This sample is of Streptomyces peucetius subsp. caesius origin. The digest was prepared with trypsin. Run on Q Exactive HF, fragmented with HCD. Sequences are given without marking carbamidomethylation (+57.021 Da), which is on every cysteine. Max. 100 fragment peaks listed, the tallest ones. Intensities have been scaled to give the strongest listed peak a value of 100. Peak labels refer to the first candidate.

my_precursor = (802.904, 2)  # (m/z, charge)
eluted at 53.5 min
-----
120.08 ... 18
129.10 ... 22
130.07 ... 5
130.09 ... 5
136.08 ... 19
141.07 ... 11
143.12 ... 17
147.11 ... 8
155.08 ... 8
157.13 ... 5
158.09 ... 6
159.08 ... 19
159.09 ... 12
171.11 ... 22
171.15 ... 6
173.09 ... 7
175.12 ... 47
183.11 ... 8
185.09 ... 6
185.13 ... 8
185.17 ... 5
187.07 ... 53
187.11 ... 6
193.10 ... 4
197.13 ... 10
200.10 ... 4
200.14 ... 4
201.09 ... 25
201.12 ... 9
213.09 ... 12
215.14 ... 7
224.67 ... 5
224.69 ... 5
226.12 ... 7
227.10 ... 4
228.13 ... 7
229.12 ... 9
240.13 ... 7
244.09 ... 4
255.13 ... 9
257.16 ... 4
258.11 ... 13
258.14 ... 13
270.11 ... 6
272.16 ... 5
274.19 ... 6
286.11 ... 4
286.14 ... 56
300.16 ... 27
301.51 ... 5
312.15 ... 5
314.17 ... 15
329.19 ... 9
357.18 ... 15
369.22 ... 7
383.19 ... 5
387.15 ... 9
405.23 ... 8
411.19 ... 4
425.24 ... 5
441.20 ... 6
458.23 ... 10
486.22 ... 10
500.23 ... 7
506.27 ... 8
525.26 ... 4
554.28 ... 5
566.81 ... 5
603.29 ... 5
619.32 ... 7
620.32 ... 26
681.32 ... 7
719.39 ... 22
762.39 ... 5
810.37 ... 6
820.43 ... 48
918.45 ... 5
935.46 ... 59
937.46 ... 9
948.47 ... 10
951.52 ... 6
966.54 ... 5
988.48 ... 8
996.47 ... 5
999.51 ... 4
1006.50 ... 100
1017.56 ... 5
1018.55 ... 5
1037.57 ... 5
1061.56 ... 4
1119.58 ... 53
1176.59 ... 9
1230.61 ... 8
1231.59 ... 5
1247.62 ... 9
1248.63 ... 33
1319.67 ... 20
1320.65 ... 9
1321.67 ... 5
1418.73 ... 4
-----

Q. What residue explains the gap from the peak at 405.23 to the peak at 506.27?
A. It works out to 101.04, which fits threonine (T) (residue mass 101.05).

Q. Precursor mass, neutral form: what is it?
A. 1603.793 Da, calculated as (m/z − 1.00728) × 2.

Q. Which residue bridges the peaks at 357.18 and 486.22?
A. The separation is 129.04, consistent with glutamate (E) at residue mass 129.04.

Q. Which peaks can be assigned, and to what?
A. 143.12 is int VA-CO, 157.13 is int LA-CO, 158.09 is y1-NH3, 159.08 is a2, 171.11 is int VA, 173.09 is int AE-CO, 175.12 is y1, 183.11 is int TV-H2O, 185.13 is int LA, 187.07 is b2, 201.09 is int AE, 201.12 is int TV, 229.12 is int EV, 257.16 is y2-NH3, 274.19 is y2, 286.14 is b3, 300.16 is int EVA, 314.17 is int AEL, 357.18 is b4, 405.23 is y3, 486.22 is b5, 506.27 is y4, 603.29 is y5-NH3, 620.32 is y5, 719.39 is y6, 820.43 is y7, 935.46 is y8, 988.48 is y9-H2O, 1006.50 is y9, 1119.58 is y10, 1230.61 is y11-H2O, 1231.59 is y11-NH3, 1248.63 is y11, 1319.67 is y12, 1418.73 is y13

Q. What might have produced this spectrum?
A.
1. GEVAELADTVNTMVR, confident, 99%

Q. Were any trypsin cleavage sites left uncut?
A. No site was missed.

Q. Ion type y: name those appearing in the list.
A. y1, y2, y3, y4, y5, y6, y7, y8, y9, y10, y11, y12 and y13.

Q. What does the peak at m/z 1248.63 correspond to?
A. The ion at m/z 1248.63 is y11, corresponding to the last 11 residues (ELADTVNTMVR), charge 1+.

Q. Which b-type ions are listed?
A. b2, b3, b4 and b5.